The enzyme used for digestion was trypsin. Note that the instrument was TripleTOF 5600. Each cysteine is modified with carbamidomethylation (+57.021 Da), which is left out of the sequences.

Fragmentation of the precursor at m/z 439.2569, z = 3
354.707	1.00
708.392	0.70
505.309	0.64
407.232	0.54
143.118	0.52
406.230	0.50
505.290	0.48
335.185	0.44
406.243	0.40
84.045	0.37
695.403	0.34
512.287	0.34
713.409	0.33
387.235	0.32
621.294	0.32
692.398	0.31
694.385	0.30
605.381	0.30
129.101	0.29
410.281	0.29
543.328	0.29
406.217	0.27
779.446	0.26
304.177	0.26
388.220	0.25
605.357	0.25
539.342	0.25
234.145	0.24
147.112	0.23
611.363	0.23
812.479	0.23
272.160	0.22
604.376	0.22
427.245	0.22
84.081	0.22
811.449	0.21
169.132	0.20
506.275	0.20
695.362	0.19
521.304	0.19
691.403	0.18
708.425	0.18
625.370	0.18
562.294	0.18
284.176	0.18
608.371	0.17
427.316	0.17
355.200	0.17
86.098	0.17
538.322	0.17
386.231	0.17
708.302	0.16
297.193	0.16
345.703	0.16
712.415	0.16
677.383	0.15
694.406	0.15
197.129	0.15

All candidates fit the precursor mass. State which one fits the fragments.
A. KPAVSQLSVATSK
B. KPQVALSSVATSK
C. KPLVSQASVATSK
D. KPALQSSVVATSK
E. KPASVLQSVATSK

Option D: KPALQSSVVATSK. Matching b and y ions: 7 for A, 5 for B, 5 for C, 10 for D and 6 for E.

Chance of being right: 99%
Peak labels: y1 147.112, y2 234.145, y4 406.230, y5 505.290, y6 604.376, y7 691.403, b3 297.193, b4 410.281, b6 625.370, b8²⁺ 406.243, y4-H2O 388.220, b4-NH3²⁺ 197.129, b5-NH3 521.304, b6-H2O²⁺ 304.177, b7-H2O 694.385, b7-NH3 695.362, internal-VAT 272.160, imm. Q-NH3 84.045, imm. K-NH3 84.081, imm. L/I 86.098